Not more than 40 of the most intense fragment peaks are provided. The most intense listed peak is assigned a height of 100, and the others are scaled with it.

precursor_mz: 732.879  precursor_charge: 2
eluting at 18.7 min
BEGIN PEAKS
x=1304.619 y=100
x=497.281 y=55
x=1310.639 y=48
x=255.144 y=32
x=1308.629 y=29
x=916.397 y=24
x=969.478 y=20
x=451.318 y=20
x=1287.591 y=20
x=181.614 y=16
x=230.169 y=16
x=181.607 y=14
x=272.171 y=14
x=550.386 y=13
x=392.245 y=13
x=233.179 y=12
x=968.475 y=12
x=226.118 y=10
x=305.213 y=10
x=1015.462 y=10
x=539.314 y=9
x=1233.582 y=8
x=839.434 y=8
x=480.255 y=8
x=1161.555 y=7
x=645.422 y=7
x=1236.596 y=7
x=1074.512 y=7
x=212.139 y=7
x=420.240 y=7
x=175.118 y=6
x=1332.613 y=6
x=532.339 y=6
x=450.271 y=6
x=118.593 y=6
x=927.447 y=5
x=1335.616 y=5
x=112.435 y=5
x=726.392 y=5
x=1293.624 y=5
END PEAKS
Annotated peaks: 175.118 y1; 392.245 b1; 539.314 b2; 305.213 whole tag
Potential peptides:
1) (tmtpro)-SFNGTDNHIR [0.90]
Chemical formula: C56[13C]7H98N18[15N]2O20; Theoretical neutral mass: 1463.7442 Da; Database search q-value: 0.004; Protein's organism: Homo sapiens; Stretches of unproven order: N3-I9

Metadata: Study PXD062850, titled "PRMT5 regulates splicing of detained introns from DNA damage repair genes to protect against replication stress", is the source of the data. Sample: Homo sapiens. Experimental condition: material: Merkel cell carcinoma cells. Enzyme used for proteolysis: trypsin. Instrument and fragmentation method: Orbitrap Eclipse, HCD.